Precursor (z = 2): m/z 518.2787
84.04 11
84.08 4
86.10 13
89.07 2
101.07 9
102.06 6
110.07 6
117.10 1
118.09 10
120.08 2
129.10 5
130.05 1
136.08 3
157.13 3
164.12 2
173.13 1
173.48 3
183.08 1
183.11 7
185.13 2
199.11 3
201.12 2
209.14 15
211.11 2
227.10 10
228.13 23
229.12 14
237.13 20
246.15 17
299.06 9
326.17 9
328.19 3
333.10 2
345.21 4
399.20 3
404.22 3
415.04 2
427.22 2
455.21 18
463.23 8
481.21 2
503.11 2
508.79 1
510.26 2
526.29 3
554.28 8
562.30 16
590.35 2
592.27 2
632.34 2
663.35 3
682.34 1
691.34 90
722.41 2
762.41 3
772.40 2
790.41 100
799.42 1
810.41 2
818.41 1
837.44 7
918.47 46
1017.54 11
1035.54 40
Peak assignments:
118.09 → y1 +V
246.15 → y2 +Q
345.21 → y3 +V
799.42 → y7
237.13 → b2 +HV
463.23 → b4 +PE
562.30 → b5 +V
691.34 → b6 +E
790.41 → b7 +V
918.47 → b8 +Q
228.13 → y2-H2O
229.12 → y2-NH3
328.19 → y3-NH3
772.40 → b7-H2O
209.14 → a2
663.35 → a6
762.41 → a7
1035.54 → precursor
199.11 → internal PE-CO
227.10 → internal PE
326.17 → internal VPE
455.21 → internal PEVE
554.28 → internal PEVEV
682.34 → internal PEVEVQ
84.04 → immonium E-H2O
101.07 → immonium Q
102.06 → immonium E
110.07 → immonium H
Proposed sequence: HVPEVEVQV [0.99]
Formula: C46H74N12O15
Precursor error: +3.1 ppm
Intensity explained: 81%
Protein: SNRPN upstream reading frame protein (SNURF, Q9Y675)
Protein's organism: Homo sapiens
Precursor neutral mass: 1034.543 Da
Order not fixed by the main ion series: H1-V2, P3-E4

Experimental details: Sample: Homo sapiens. Conditions of this sample: run type: fraction series; strain: SK-N-MC expressing HLA-A*02:01; material: cells; health: Ewing sarcoma; treatment: untreated; extract: HLA class I peptides (bb7.2 immunoprecipitation); fraction: 8. Take into account that no protease digestion was applied to these peptides. Mass spectrometer: Orbitrap Fusion.